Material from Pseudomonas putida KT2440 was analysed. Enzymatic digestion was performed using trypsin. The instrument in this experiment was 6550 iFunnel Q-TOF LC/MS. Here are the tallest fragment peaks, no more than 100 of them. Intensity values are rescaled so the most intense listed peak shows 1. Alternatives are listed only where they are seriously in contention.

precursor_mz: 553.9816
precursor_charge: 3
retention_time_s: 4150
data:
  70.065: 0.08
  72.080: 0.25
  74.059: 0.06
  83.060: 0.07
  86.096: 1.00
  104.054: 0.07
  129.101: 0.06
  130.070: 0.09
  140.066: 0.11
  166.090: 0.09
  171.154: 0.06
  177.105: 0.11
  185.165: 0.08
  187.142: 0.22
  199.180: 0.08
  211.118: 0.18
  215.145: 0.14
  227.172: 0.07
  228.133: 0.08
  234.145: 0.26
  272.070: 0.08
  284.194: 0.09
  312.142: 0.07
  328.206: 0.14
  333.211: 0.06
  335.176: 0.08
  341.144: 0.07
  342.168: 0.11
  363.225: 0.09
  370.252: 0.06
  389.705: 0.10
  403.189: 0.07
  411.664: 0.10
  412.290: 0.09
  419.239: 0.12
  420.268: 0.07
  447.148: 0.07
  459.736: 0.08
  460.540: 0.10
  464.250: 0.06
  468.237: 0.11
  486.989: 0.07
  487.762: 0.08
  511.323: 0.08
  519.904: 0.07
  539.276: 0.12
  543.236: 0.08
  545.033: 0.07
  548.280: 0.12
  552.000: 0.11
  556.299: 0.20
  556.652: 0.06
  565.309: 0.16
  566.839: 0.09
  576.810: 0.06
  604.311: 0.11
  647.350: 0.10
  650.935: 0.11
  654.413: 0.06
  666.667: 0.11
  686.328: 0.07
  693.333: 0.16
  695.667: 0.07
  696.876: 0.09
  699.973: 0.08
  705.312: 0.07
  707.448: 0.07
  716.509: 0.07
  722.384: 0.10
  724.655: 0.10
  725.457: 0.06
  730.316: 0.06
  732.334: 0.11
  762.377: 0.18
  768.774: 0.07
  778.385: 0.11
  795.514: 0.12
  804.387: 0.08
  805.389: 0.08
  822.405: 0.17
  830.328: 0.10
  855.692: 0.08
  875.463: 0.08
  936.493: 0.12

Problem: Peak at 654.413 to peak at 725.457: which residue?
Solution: A residue mass of 71.037, that of alanine (A), matches the observed gap of 71.044.

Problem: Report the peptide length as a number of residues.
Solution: 16 residues long.

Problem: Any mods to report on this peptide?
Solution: None.

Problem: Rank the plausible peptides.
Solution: TILALAAAIEQTMVSK
Confidence in the match: 99%

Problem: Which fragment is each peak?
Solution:
  74.059 y1^2
  234.145 y2
  333.211 y3
  464.250 y4
  565.309 y5
  822.405 y7
  468.237 y8^2
  539.276 y10^2
  654.413 b7
  725.457 b8
  129.101 y1-18
  548.280 y5-17
  804.387 y7-18
  805.389 y7-17
  403.189 y7-17^2
  459.736 y8-17^2
  707.448 b8-18
  187.142 a2
  72.080 imm. V
  86.096 imm. L/I
  104.054 imm. M

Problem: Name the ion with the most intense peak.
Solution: The m/z 86.096 peak is imm. L/I, meaning the immonium ion of leucine or isoleucine.

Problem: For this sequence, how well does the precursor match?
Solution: Referenced to the computed m/z of 553.9832, the error is -2.8 ppm.

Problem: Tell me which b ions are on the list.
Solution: b7 and b8.

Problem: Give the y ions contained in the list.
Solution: y1, y2, y3, y4, y5, y7, y8 and y10.